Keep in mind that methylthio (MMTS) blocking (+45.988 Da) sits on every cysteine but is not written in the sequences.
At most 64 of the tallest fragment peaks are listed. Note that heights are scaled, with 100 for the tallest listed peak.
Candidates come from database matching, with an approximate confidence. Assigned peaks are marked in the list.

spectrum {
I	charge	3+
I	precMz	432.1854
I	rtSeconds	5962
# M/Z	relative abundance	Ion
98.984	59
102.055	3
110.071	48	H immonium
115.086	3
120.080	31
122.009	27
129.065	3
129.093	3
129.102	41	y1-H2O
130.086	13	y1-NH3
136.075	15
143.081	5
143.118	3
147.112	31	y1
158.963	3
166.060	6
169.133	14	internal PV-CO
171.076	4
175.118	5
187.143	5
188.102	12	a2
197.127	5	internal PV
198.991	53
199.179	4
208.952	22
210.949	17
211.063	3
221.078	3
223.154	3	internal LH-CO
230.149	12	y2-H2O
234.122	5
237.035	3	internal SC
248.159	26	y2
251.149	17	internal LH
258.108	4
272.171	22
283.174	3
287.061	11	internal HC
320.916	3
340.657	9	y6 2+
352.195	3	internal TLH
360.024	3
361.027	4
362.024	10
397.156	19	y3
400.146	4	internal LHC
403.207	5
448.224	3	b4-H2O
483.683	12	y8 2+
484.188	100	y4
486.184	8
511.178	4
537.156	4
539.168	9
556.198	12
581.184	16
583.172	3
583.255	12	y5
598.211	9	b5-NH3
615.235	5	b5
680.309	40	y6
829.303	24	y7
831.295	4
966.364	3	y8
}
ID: NTLHCPVSCTK
How sure: 99%
Modified residues: only the fixed ones | Formula: C51H87N15O16S4 | Calculated monoisotopic mass: 1293.5338 Da | Precursor error: +0.4 ppm | Share of listed intensity explained: 55% | Bond coverage: 8 of 10 | Protein match: Phosphoacetylglucosamine mutase (PCM1, P38628) | Location: 364-374 | Organism: Saccharomyces cerevisiae | Stretches of unproven order: N1-L3

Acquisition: Taxon: Saccharomyces cerevisiae. Conditions of this sample: material: whole cell lysate, affinity pulldown eluate; medium: YPD; time: mid-exponential phase. Enzyme: trypsin. Data were collected on Q Exactive.